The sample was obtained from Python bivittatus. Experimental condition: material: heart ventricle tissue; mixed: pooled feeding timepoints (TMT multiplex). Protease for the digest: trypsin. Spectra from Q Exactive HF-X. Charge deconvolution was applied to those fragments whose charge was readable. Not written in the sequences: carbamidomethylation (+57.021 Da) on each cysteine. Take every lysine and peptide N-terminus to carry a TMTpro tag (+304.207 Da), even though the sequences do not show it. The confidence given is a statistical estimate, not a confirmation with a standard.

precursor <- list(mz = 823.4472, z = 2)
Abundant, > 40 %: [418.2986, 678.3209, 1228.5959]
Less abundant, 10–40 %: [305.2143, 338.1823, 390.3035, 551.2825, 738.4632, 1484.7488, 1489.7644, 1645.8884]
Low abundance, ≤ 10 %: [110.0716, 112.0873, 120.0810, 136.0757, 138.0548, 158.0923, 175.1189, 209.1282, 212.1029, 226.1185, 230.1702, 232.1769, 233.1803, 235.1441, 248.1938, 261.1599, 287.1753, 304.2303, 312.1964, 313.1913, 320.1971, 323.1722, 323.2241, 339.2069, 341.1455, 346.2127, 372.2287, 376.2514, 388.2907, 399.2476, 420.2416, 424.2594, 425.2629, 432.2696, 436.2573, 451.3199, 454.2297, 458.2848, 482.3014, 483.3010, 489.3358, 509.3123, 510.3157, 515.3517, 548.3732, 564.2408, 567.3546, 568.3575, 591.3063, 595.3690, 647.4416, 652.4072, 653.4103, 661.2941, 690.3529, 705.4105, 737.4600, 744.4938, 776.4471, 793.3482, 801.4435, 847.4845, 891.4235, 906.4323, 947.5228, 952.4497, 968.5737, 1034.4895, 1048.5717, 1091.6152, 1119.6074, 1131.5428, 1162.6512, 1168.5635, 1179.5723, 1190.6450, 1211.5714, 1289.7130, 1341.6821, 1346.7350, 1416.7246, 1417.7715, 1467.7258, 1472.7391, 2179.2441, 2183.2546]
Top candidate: LPPQLDPNEYR, 99%
Modified residues: only the fixed ones
Elemental formula: C68[13C]7H117N17[15N]2O22
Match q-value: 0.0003
Protein: NADH dehydrogenase [ubiquinone] 1 beta subcomplex subunit 4 (NDUFB4, A0A9F2N3P7)
Position in protein: 21-31
Protein's organism: Python bivittatus
Order not shown by the fragments: P7-E9
Marked peaks:
175.1189,y(1)
338.1823,y(2)
678.3209,y(5)
793.3482,y(6)
906.4323,y(7)
1034.4895,y(8)
1131.5428,y(9)
1228.5959,y(10)
418.2986,b(1)
515.3517,b(2)
968.5737,b(6)
158.0923,y(1)-17
564.2408,y(4)-17
661.2941,y(5)-17
1211.5714,y(10)-17
1162.6512,b(8)-17
390.3035,a(1)
1645.8884,parent
212.1029,internal-PN
226.1185,internal-PQ
323.1722,internal-PPQ
341.1455,internal-PNE
436.2573,internal-PPQL
454.2297,internal-PQLD
551.2825,internal-PPQLD
112.0873,Imm-R-17
136.0757,Imm-Y
305.2143,whole tag